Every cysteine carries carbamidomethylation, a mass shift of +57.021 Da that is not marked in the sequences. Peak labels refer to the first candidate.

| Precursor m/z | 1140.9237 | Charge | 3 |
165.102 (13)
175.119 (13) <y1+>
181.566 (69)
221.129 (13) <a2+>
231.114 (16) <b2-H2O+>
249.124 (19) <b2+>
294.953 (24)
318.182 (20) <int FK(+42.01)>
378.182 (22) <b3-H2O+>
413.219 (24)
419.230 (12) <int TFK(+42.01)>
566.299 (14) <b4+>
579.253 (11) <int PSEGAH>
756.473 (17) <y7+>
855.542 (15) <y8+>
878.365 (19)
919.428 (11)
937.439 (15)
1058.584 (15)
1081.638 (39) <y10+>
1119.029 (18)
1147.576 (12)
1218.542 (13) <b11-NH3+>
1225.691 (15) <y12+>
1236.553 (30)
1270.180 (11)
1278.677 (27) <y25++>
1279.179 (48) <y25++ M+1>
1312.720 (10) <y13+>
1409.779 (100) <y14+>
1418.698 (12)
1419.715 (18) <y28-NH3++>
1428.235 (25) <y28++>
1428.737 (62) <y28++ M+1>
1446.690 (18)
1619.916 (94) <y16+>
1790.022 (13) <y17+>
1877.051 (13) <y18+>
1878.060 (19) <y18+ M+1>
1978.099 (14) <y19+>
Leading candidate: FTFK(+42.01)PSDPSEGAHTSK(+42.01)PLPSGSPEVALVNLAR 40%
Observed mass: 3419.749 Da

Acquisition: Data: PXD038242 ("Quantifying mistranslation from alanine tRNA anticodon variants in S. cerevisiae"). Sample from Saccharomyces cerevisiae. Experimental condition: material: cells; medium: medium lacking leucine and uracil. Digest: trypsin. Fragmentation: HCD; instrument: Orbitrap Eclipse.